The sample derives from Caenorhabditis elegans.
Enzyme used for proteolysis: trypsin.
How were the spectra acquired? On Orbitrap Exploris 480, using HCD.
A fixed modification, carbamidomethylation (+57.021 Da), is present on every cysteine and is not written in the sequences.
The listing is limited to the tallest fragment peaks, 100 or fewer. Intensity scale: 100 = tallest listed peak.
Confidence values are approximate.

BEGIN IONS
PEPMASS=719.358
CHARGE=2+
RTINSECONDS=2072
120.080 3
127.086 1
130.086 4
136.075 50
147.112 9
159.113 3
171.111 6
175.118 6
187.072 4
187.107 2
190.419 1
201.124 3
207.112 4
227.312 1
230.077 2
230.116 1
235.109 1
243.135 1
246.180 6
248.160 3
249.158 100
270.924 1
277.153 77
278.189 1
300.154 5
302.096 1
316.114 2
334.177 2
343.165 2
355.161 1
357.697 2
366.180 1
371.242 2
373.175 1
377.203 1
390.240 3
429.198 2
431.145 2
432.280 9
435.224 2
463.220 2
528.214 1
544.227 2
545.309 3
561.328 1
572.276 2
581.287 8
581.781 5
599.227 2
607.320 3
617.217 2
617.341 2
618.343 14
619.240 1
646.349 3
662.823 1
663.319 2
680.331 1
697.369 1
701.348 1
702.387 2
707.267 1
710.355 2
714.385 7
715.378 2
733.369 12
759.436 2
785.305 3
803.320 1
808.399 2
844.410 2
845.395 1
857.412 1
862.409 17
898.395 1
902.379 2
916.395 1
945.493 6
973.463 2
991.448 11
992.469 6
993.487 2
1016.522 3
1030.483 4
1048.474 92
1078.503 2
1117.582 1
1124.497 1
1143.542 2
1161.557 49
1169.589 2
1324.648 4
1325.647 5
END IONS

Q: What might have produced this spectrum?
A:
- LYIGEEDGESVVK (very strong)

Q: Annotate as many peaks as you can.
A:
| m/z | ion |
|---|---|
| 130.086 | y1-NH3 |
| 136.075 | imm(Y) |
| 147.112 | y1 |
| 159.113 | internal SV-CO |
| 171.111 | internal IG |
| 187.072 | internal GE |
| 187.107 | internal SV |
| 246.180 | y2 |
| 249.158 | a2 |
| 277.153 | b2 |
| 300.154 | internal IGE |
| 302.096 | internal EDG |
| 316.114 | internal GEE |
| 334.177 | internal YIG |
| 390.240 | b3 |
| 429.198 | internal IGEE |
| 432.280 | y4 |
| 463.220 | internal YIGE |
| 561.328 | y5 |
| 572.276 | y11-H2O²⁺ |
| 581.287 | y11²⁺ |
| 618.343 | y6 |
| 710.355 | p-H2O²⁺ |
| 733.369 | y7 |
| 844.410 | y8-H2O |
| 862.409 | y8 |
| 991.448 | y9 |
| 1048.474 | y10 |
| 1143.542 | y11-H2O |
| 1161.557 | y11 |

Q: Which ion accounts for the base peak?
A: Identity of m/z 249.158: a2 - the first 2 residues (LY), charge 1+, minus CO.

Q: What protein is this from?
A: Poly [ADP-ribose] polymerase 1 (parp-1, Q9N4H4), residues 394 to 406.

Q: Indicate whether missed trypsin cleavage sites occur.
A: Count: 0.

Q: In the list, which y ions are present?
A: y1, y2, y4, y5, y6, y7, y8, y9, y10 and y11.